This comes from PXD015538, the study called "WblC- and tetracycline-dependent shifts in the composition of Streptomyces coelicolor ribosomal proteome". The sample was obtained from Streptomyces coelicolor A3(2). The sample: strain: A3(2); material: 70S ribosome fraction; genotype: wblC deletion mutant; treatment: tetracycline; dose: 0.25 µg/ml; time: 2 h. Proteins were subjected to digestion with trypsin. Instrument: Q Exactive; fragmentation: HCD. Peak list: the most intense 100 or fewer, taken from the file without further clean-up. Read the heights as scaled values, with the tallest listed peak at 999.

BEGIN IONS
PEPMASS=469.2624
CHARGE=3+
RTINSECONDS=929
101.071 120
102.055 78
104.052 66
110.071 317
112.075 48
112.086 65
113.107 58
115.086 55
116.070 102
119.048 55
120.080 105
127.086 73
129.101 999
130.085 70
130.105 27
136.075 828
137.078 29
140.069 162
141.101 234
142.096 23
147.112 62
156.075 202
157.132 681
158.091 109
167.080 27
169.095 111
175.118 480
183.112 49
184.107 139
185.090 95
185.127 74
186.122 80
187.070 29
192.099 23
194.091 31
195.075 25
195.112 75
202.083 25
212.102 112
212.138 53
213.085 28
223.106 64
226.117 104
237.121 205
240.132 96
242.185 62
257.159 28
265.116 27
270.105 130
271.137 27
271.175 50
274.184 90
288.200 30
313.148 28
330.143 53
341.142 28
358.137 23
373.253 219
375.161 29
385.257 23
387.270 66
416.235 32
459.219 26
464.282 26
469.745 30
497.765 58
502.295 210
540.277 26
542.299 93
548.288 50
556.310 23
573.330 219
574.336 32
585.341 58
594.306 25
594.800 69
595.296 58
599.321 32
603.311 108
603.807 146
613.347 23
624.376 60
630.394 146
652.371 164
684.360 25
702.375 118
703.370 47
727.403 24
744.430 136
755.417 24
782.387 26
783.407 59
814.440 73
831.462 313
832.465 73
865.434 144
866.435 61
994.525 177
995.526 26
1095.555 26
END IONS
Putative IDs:
- AKGVK(+57.02)YEGEVIR - more likely than not, 65%
Measured neutral mass: 1404.765 Da
Fragment annotation: y1 = 175.12, y2 = 288.20, y3 = 387.27, y5 = 573.33, y6 = 702.38, y7 = 865.43, b3 = 257.16, b5(2+) = 271.18, y1-NH3 = 158.09, y5-NH3 = 556.31, y6-H2O = 684.36, b2-NH3 = 183.11, b3-NH3 = 240.13, b3-H2O(2+) = 120.08, immonium E = 102.06, immonium R-NH3 = 112.09, immonium Y = 136.08, immonium Y isotope = 137.08, y5 isotope = 574.34, y7 isotope = 866.44